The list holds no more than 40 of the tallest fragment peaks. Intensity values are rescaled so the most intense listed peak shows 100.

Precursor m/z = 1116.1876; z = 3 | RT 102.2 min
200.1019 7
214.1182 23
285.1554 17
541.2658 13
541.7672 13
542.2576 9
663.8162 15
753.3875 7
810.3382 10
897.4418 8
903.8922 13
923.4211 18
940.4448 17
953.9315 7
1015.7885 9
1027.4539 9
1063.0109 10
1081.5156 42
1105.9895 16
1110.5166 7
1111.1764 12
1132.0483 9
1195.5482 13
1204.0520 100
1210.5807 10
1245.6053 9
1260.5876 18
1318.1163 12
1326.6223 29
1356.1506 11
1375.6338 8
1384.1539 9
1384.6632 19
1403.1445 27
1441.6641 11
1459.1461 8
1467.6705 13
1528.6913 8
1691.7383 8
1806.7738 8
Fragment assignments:
  753.3875 y6
  897.4418 y8
  1081.5156 y10
  541.2658 y10^2+
  1326.6223 y13
  663.8162 y13^2+
  1441.6641 y14
  1528.6913 y15
  1691.7383 y16
  1806.7738 y17
  903.8922 y17^2+
  1105.9895 y21^2+
  1204.0520 y23^2+
  1260.5876 y24^2+
  1403.1445 y27^2+
  1467.6705 y28^2+
  214.1182 b2
  285.1554 b3
  542.2576 b5
  940.4448 b9
  1195.5482 y23-NH3^2+
  1459.1461 y28-NH3^2+
  810.3382 b8-NH3
  923.4211 b9-NH3
  1110.5166 prec-NH3^3+
  200.1019 int(AQ)
  541.7672 y10^2+ M+1
Rank 1: VNAQEGNNLPVSAFVDYSDGSTPSGSSAYEKR (good, 90%)
Error: +0.7 ppm; Bond coverage: 15 of 31; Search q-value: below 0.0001; Protein's organism: Enterocloster citroniae; Measured neutral mass: 3345.541 Da

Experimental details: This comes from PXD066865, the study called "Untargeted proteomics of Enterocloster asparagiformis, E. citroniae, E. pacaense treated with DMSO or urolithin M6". Sample details: material: cell lysate; treatment: vehicle (DMSO); time: 4 h. The proteins had been digested by trypsin. Instrument | Orbitrap Fusion.